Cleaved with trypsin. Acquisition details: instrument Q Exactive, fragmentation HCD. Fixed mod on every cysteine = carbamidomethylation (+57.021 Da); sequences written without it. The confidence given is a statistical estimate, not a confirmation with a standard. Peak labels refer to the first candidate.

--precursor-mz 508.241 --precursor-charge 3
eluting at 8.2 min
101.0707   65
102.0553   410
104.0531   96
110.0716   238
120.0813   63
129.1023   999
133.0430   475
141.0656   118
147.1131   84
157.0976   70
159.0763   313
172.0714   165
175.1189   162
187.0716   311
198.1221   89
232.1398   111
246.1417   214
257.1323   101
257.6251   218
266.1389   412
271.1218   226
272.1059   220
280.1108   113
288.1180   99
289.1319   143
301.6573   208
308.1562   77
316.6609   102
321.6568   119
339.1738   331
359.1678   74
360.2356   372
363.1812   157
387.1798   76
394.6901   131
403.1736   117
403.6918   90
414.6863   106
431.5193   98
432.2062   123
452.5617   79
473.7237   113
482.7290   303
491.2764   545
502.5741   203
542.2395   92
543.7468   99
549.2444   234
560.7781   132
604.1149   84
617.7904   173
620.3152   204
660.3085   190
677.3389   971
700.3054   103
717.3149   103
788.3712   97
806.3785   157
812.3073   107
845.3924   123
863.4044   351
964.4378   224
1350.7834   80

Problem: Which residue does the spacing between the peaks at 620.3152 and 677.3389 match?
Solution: The match is glycine (G): gap 57.0237, residue mass 57.0215.

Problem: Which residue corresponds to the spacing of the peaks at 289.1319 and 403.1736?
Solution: For a gap of 114.0417, the match is asparagine (N), with residue mass 114.0429.

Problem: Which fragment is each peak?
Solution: 147.1131 (y1 +K), 360.2356 (y3 +GR), 491.2764 (y4 +M), 246.1417 (y4++), 620.3152 (y5 +E), 677.3389 (y6 +G), 339.1738 (y6++), 806.3785 (y7 +E), 403.6918 (y7++), 863.4044 (y8 +G), 432.2062 (y8++), 964.4378 (y9 +T), 482.7290 (y9++), 560.7781 (y11++ +GV), 617.7904 (y12++ +N), 289.1319 (b2 +CK), 403.1736 (b3 +N), 660.3085 (b6 +GVT), 359.1678 (b7++ +G), 129.1023 (y1-H2O), 301.6573 (y5-H2O++), 788.3712 (y7-H2O), 394.6901 (y7-H2O++), 845.3924 (y8-H2O), 473.7237 (y9-H2O++), 271.1218 (b2-H2O), 272.1059 (b2-NH3), 542.2395 (b5-NH3), 321.6568 (b6-H2O++), 700.3054 (b7-NH3), 414.6863 (b8-H2O++), 133.0430 (a1), 502.5741 (precursor-NH3+++), 141.0656 (internal TG-H2O), 157.0976 (internal GV), 159.0763 (internal TG), 172.0714 (internal NG), 187.0716 (internal GE), 288.1180 (internal TGE), 102.0553 (imm(E)), 104.0531 (imm(M))

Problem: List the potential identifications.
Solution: CKNGVTGEGEMGRK
Assignment confidence: 99%

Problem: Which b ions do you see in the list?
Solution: b2, b3, b6 and b7.

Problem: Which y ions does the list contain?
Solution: y1, y3, y4, y5, y6, y7, y8, y9, y11 and y12.